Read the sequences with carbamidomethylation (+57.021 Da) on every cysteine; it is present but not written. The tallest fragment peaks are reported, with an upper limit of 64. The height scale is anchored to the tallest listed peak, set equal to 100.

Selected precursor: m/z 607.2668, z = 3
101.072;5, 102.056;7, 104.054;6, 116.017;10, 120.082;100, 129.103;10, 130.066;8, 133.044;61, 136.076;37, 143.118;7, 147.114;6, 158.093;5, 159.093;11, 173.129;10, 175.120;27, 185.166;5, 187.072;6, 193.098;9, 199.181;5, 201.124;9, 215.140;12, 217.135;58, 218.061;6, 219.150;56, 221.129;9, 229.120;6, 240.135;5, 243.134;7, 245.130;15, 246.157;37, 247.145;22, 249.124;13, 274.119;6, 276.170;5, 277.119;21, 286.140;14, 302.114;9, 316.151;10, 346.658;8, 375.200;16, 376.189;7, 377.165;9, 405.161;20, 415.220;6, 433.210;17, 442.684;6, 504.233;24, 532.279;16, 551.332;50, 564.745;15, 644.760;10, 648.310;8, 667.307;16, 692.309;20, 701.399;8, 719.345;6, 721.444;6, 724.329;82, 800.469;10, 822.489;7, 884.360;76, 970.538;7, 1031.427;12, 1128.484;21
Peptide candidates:
- FVEGVCPFCGYEEAR 99%
Modified residues: only the fixed ones; Molecular formula: C80H114N20O25S2; Calculated mass: 1818.7705 Da; Backbone bonds with an ion: 12 of 14; Protein's organism: Homo sapiens
Ions assigned:
ion	m/z
immonium E	102.056
immonium F	120.082
immonium C(cam)	133.044
immonium Y	136.076
y1-NH3	158.093
y1	175.120
internal EG	187.072
internal VE-CO	201.124
internal PF-CO	217.135
internal CG	218.061
a2	219.150
internal VE	229.120
internal PF	245.130
y2	246.157
b2	247.145
internal VEG	286.140
y3	375.200
b3	376.189
internal CPF	405.161
b4	433.210
y7++	442.684
internal VCPF	504.233
b5	532.279
y9++	564.745
y10++	644.760
y5	667.307
b6	692.309
y6	724.329
y7	884.360
y8	1031.427
y9	1128.484

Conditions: organism=Homo sapiens. The sample: material: colorectal tissue, microdissected cells (FFPE); clinical group: cancer. Enzyme: trypsin. The spectra were recorded with HCD fragmentation.